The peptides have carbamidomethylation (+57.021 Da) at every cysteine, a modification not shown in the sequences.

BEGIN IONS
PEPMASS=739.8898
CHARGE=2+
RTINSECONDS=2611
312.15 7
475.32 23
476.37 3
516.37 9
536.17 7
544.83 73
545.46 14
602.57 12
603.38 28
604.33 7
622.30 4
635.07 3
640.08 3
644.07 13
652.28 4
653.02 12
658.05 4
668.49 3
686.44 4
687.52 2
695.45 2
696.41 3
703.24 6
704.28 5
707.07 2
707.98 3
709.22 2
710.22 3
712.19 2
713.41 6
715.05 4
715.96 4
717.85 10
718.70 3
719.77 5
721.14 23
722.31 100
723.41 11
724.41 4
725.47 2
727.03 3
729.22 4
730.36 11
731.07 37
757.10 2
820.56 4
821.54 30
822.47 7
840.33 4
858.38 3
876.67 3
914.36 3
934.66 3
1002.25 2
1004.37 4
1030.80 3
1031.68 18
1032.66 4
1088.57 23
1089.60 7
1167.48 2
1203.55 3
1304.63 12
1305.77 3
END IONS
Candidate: SSTDGPIVLQYHR(+6.02)
Confidence: 0.99
Mods: a heavy SILAC label on R13
Elemental formula: C58[13C]6H101N19O21
Theoretical neutral mass: 1477.7621 Da
Mass error: +2.0 ppm
Bonds covered: 7 of 12
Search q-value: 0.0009
Precursor neutral mass: 1477.765 Da
Assignments:
y5: 722.31
y9 2+: 544.83
prec-H2O 2+: 731.07
y6: 821.54
y9: 1088.57
y8: 1031.68
y11-H2O 2+: 644.07
y11 2+: 653.02
y10 2+: 602.57
y11: 1304.63
y5 isotope: 723.41
y8 2+: 516.37
y9 isotope: 1089.60
y6 isotope: 822.47
y8 isotope: 1032.66
y10: 1203.55
y12 2+: 696.41
y11 isotope: 1305.77

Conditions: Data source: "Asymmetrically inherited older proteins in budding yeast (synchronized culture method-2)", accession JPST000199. The specimen is from Saccharomyces cerevisiae. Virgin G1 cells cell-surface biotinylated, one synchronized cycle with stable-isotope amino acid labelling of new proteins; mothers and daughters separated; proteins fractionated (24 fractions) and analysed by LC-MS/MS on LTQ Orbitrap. Sample details: run type: fraction series; material: mother cells; time: one synchronized cell cycle from virgin G1 cells; fraction: 15. Protease: trypsin. Instrument | LTQ Orbitrap. Fragment masses are of low resolution, good to about 0.5 m/z.